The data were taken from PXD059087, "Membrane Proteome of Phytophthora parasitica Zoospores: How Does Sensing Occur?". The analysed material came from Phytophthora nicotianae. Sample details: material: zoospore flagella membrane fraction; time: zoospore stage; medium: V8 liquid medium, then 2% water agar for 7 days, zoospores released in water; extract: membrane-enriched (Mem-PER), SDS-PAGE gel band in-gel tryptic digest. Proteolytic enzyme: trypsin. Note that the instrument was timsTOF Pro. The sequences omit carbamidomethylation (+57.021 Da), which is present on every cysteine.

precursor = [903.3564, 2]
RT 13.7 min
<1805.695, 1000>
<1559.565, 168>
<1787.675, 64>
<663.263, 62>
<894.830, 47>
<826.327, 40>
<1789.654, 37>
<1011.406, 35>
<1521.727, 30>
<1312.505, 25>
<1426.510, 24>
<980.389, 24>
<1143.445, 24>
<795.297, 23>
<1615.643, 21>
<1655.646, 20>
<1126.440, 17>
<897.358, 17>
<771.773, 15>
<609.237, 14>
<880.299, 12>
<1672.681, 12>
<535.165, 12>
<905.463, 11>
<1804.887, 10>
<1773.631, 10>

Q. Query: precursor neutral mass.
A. The value is 1804.698 Da, the product of (m/z − 1.00728) and 2.

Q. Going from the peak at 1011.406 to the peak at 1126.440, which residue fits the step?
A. The gap is 115.034, which matches aspartate (D), residue mass 115.027.

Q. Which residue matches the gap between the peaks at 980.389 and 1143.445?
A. The match is tyrosine (Y): gap 163.056, residue mass 163.063.

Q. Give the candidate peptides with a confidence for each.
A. FVSCDADNAYKDDNGD [99%]

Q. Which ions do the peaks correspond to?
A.
mz,ion
1805.695,prec
1559.565,y14
663.263,y6
894.830,prec-NH3 2+
826.327,y7
1011.406,y9
1312.505,y12
980.389,b9
1143.445,b10
795.297,b7
1615.643,b14
1655.646,b15-NH3
1126.440,y10
897.358,y8
771.773,y14-NH3 2+
609.237,b5
1672.681,b15
535.165,y5

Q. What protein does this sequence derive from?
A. Uncharacterized protein (L914_16212, W2MLH1), residues 128 to 143; number of other genes with the same peptide: 3.

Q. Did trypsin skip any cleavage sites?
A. No cut occurred after K11, so the count is 1.

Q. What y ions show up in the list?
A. y5, y6, y7, y8, y9, y10, y12 and y14.

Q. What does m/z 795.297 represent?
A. The ion at m/z 795.297 is b7, corresponding to the first 7 residues (FVSCDAD), charge 1+.